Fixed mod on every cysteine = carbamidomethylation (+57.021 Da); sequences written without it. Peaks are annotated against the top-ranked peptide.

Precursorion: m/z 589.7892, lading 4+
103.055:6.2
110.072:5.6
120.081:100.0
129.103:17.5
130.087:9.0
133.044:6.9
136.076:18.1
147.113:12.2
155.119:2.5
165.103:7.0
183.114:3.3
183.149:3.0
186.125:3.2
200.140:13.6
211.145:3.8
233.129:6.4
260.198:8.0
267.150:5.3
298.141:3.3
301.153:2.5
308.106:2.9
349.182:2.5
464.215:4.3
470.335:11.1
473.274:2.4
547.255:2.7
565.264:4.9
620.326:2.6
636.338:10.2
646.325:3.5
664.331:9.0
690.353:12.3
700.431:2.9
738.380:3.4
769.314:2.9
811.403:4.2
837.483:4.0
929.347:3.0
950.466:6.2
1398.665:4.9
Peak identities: imm H = 110.07 | imm F = 120.08 | y1-H2O = 129.10 | y1-NH3 = 130.09 | imm C(cam) = 133.04 | imm Y = 136.08 | y1 = 147.11 | int(PL-CO) = 183.15 | int(GK) = 186.13 | int(PL) = 211.15 | y2 = 260.20 | int(GKD) = 301.15 | int(FC) = 308.11 | b4 = 464.22 | y4 = 470.34 | b5-H2O = 547.26 | b5 = 565.26 | a6 = 636.34 | b6-H2O = 646.33 | b6 = 664.33 | y6 = 700.43 | b7 = 811.40 | y7 = 837.48 | y12 = 1398.67
Top candidate: YGKDTVFFCTNDAHTEPLLK
Estimated confidence: 99%
Also possible: none
Modifications: only the fixed ones | Chemical formula: C106H158N26O33S | Theoretical neutral mass: 2355.1205 Da | Explained intensity: 75% | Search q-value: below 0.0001 | Observed mass: 2355.128 Da | Order taken from the database: Y1-D4, C9-A13, T15-E16, P17-L18

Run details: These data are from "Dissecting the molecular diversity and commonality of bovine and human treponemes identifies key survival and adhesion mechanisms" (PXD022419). Proteolysis: trypsin. The peptides were measured on Q Exactive.